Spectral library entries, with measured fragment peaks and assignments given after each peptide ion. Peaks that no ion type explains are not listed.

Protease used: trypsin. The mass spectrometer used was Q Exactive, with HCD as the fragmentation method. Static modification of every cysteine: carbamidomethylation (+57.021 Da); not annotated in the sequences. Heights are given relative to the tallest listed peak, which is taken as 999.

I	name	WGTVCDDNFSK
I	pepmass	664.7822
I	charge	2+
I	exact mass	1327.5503
120.081 480 Imm-F,
129.102 291 y1-H2O,
130.086 170 y1-NH3,
133.043 137 Imm-C(cam),
147.112 221 y1,
159.091 999 Imm-W,
234.144 224 y2,
244.108 158 b2,
276.064 95 int CD,
345.154 121 b3,
381.212 102 y3,
391.090 91 int CDD,
655.775 153 p-H2O 2+,
656.271 155 p-NH3 2+,
725.309 110 y6,
885.338 400 y7,
984.406 161 y8,
1085.456 104 y9,
1142.475 173 y10
Probability: 99%